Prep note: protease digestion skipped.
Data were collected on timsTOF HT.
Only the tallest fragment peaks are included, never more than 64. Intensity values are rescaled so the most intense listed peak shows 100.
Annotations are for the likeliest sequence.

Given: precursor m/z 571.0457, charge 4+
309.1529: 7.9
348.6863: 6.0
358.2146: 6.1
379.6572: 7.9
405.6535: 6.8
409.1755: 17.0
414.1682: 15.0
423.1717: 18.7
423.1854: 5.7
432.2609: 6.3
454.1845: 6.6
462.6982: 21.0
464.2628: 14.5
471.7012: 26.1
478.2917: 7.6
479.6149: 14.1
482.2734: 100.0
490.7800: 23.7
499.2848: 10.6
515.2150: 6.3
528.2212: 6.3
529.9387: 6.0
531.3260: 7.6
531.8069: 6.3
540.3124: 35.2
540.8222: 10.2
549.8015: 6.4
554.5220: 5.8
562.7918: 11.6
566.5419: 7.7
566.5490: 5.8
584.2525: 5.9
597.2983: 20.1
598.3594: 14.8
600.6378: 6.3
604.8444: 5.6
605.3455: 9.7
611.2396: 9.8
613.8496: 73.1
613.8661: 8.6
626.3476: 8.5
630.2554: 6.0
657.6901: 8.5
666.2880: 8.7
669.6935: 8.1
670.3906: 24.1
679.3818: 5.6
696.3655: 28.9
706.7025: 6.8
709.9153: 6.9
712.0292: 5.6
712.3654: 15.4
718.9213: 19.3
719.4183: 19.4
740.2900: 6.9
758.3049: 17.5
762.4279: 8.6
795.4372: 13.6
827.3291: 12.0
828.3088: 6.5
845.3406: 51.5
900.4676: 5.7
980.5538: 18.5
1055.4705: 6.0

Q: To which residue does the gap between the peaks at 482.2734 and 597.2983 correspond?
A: The distance between the peaks is 115.0249, which fits the residue mass of aspartate (D), 115.0269.

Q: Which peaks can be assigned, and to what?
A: 482.2734 [y(4)] | 597.2983 [y(5)] | 696.3655 [y(6)] | 348.6863 [y(6)^2] | 795.4372 [y(7)] | 980.5538 [y(9)] | 490.7800 [y(9)^2] | 540.3124 [y(10)^2] | 613.8496 [y(11)^2] | 670.3906 [y(12)^2] | 718.9213 [y(13)^2] | 479.6149 [y(13)^3] | 762.4279 [y(14)^2] | 712.0292 [y(19)^3] | 630.2554 [b(5)] | 758.3049 [b(6)] | 379.6572 [b(6)^2] | 845.3406 [b(7)] | 423.1717 [b(7)^2] | 471.7012 [b(8)^2] | 1055.4705 [b(9)] | 900.4676 [b(16)^2] | 600.6378 [b(16)^3] | 712.3654 [b(19)^3] | 464.2628 [y(4)-18] | 531.8069 [y(10)-17^2] | 604.8444 [y(11)-18^2] | 605.3455 [y(11)-17^2] | 709.9153 [y(13)-18^2] | 740.2900 [b(6)-18] | 827.3291 [b(7)-18] | 828.3088 [b(7)-17] | 414.1682 [b(7)-18^2] | 462.6982 [b(8)-18^2] | 566.5419 [parent-18^4] | 358.2146 [int PLF] | 432.2609 [int FVGK] | 719.4183 [y(13)^2 iso1]

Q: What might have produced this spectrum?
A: FEEHSQSPLFVGKVVDPTHK, probability 99%